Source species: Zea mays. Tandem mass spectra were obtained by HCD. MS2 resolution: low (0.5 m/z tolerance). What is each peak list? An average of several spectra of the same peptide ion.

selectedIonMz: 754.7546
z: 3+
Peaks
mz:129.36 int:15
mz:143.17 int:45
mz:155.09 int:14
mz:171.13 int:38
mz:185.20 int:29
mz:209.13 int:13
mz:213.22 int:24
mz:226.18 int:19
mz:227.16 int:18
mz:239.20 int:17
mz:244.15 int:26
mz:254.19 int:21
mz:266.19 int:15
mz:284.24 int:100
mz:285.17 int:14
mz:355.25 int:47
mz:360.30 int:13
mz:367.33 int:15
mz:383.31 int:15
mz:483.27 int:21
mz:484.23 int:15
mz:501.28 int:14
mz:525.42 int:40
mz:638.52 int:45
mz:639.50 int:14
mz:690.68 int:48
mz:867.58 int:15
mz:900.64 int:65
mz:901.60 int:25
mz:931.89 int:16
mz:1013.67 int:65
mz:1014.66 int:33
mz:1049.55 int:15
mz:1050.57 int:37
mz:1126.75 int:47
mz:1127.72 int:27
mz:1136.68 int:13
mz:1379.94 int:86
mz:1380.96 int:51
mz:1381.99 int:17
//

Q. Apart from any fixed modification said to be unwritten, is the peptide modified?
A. No, none to report.

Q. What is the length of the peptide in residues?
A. 21 residues in total.

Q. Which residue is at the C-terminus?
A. Lysine [K].

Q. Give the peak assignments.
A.
355.25  y(3) +AHK
525.42  y(5) +GL
638.52  y(6) +I
900.64  y(8) +FD
1013.67  y(9) +L
1126.75  y(10) +I
1379.94  y(13) +PGV
690.68  y(13)++
171.13  b(2) +GI
383.31  b(4) +LV
1136.68  b(11)
867.58  y(16)-H2O++
1049.55  b(20)-H2O++
143.17  a(2)
266.19  b(3)-H2O or y(2)-H2O
284.24  y(2) or b(3)
639.50  y(6) 13C
901.60  y(8) 13C
1014.66  y(9) 13C
1127.72  y(10) 13C
1380.96  y(13) 13C

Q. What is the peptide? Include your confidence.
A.
- GILVQDQEPGVILFDIGLAHK: 99%

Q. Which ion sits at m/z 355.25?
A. The ion observed at m/z 355.25 is y(3). It represents the last 3 residues (AHK), charge 1+.

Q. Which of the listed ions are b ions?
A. b2, b4 and b11.